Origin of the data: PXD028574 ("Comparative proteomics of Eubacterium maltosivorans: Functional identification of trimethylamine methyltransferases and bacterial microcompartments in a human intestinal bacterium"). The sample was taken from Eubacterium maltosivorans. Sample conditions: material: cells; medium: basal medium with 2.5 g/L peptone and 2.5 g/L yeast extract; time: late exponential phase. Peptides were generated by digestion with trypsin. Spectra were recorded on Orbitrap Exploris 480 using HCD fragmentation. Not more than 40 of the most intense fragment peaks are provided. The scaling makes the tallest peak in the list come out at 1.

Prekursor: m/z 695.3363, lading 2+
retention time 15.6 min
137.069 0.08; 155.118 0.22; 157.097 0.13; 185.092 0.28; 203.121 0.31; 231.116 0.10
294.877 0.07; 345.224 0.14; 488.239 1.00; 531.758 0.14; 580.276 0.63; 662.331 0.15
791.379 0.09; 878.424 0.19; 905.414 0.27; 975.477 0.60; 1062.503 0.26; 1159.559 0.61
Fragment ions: {"157.097": "int PS-28", "185.092": "int PS", "203.121": "a2", "231.116": "b2", "345.224": "y3", "488.239": "y9^2", "531.758": "y10^2", "580.276": "y11^2", "791.379": "y7", "878.424": "y8", "975.477": "y9", "1062.503": "y10", "1159.559": "y11"}
Potential peptides: {"VMPSPSETTDIGR": "99%"}
Chemical formula: C57H96N16O22S
Monoisotopic mass: 1388.6606 Da
Error: -1.8 ppm
Backbone bonds with an ion: 6 of 12
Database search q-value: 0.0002
Source protein: tryptophan synthase (CPZ25_019830, A0A4P9CFC6)
Species: Eubacterium maltosivorans
Observed mass: 1388.658 Da